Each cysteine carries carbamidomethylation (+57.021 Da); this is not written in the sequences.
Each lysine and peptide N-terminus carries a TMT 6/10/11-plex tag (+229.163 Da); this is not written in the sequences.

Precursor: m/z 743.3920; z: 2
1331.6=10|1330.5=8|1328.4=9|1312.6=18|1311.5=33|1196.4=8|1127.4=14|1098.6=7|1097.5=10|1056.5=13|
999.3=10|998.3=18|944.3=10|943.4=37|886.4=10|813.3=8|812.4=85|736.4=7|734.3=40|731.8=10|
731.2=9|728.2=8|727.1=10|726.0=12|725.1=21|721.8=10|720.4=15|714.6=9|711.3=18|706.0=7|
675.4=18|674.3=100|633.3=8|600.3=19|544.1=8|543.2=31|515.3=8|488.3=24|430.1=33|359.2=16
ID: EAIGPDGEVVN(deam)R (confidence 98%)
Modifications: deamidation on N11
Elemental formula: C60[13C]4H105N16[15N]O23
Monoisotopic mass: 1484.7674 Da
Explained intensity: 77%
Bond coverage: 9 of 11
Protein match: Caskin-1 (Caskin1, Q6P9K8)
Residues: 1053-1064
Stretches of unproven order: P5-D6, G7-E8
Annotation: 488.3: y(4), 674.3: y(6), 886.4: y(8), 943.4: y(9), 1056.5: y(10), 1127.4: y(11), 359.2: b(1), 430.1: b(2), 543.2: b(3), 600.3: b(4), 812.4: b(6), 998.3: b(8), 1097.5: b(9), 1196.4: b(10), 1311.5: b(11), 515.3: a(3), 734.3: prec-18^2, 544.1: b(3) M+1, 675.4: y(6) M+1, 813.3: b(6) M+1, 944.3: y(9) M+1, 999.3: b(8) M+1, 1098.6: b(9) M+1, 1312.6: b(11) M+1

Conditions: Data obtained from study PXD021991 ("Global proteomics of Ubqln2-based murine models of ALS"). Species in the dataset: Homo sapiens and Mus musculus. Proteins were digested with trypsin. The data were collected using CID fragmentation. Fragment m/z values are accurate only to about 0.5.